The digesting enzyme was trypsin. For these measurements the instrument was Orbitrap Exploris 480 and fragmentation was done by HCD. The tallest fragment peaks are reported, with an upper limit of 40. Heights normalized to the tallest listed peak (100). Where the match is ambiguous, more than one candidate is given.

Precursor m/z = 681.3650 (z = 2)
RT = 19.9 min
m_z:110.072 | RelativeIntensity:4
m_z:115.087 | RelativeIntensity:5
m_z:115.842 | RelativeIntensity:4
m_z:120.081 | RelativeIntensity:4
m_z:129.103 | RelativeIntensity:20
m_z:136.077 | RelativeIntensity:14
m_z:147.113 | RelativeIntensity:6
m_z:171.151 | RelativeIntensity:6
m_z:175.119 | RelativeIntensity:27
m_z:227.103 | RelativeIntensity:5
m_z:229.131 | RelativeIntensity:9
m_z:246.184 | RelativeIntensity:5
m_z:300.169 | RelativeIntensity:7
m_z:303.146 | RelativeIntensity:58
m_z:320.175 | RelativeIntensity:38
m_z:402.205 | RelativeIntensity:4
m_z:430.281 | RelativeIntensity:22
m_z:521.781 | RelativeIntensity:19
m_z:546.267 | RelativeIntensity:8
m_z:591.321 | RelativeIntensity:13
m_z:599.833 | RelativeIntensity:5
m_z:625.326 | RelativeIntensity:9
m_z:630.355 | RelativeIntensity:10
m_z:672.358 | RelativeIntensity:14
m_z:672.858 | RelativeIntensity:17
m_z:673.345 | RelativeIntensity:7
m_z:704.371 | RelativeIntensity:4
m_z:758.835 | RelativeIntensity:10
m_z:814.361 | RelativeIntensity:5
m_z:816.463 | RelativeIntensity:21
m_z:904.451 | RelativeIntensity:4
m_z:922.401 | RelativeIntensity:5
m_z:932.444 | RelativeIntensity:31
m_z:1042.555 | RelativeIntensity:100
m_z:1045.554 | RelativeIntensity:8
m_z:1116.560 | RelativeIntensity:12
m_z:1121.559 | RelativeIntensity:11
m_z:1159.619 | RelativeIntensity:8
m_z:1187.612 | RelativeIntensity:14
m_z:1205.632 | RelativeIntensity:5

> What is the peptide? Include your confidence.
  YRPESVAEIAAR	very strong

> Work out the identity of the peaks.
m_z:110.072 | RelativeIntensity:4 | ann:?
m_z:115.087 | RelativeIntensity:5 | ann:?
m_z:115.842 | RelativeIntensity:4 | ann:?
m_z:120.081 | RelativeIntensity:4 | ann:?
m_z:129.103 | RelativeIntensity:20 | ann:?
m_z:136.077 | RelativeIntensity:14 | ann:imm Y
m_z:147.113 | RelativeIntensity:6 | ann:?
m_z:171.151 | RelativeIntensity:6 | ann:?
m_z:175.119 | RelativeIntensity:27 | ann:y1
m_z:227.103 | RelativeIntensity:5 | ann:internal-PE
m_z:229.131 | RelativeIntensity:9 | ann:y2-NH3
m_z:246.184 | RelativeIntensity:5 | ann:?
m_z:300.169 | RelativeIntensity:7 | ann:y3-NH3
m_z:303.146 | RelativeIntensity:58 | ann:b2-NH3
m_z:320.175 | RelativeIntensity:38 | ann:b2
m_z:402.205 | RelativeIntensity:4 | ann:b7^2
m_z:430.281 | RelativeIntensity:22 | ann:y4
m_z:521.781 | RelativeIntensity:19 | ann:y10^2
m_z:546.267 | RelativeIntensity:8 | ann:b4
m_z:591.321 | RelativeIntensity:13 | ann:y11-NH3^2
m_z:599.833 | RelativeIntensity:5 | ann:y11^2
m_z:625.326 | RelativeIntensity:9 | ann:?
m_z:630.355 | RelativeIntensity:10 | ann:y6
m_z:672.358 | RelativeIntensity:14 | ann:p-H2O^2
m_z:672.858 | RelativeIntensity:17 | ann:p-NH3^2
m_z:673.345 | RelativeIntensity:7 | ann:?
m_z:704.371 | RelativeIntensity:4 | ann:?
m_z:758.835 | RelativeIntensity:10 | ann:?
m_z:814.361 | RelativeIntensity:5 | ann:?
m_z:816.463 | RelativeIntensity:21 | ann:y8
m_z:904.451 | RelativeIntensity:4 | ann:a8
m_z:922.401 | RelativeIntensity:5 | ann:?
m_z:932.444 | RelativeIntensity:31 | ann:b8
m_z:1042.555 | RelativeIntensity:100 | ann:y10
m_z:1045.554 | RelativeIntensity:8 | ann:?
m_z:1116.560 | RelativeIntensity:12 | ann:b10
m_z:1121.559 | RelativeIntensity:11 | ann:?
m_z:1159.619 | RelativeIntensity:8 | ann:a11
m_z:1187.612 | RelativeIntensity:14 | ann:b11
m_z:1205.632 | RelativeIntensity:5 | ann:?

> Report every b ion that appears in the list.
b2, b4, b7, b8, b10 and b11.

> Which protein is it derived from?
TldD protein (SAMN02745219_01738, A0A1M6GHM3, Desulfofundulus thermosubterraneus), residues 203 to 214.

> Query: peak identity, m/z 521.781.
m/z 521.781 is due to y10^2, that is, the last 10 residues (PESVAEIAAR), charge 2+.

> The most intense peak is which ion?
m/z 1042.555 represents y10, namely the last 10 residues (PESVAEIAAR), charge 1+.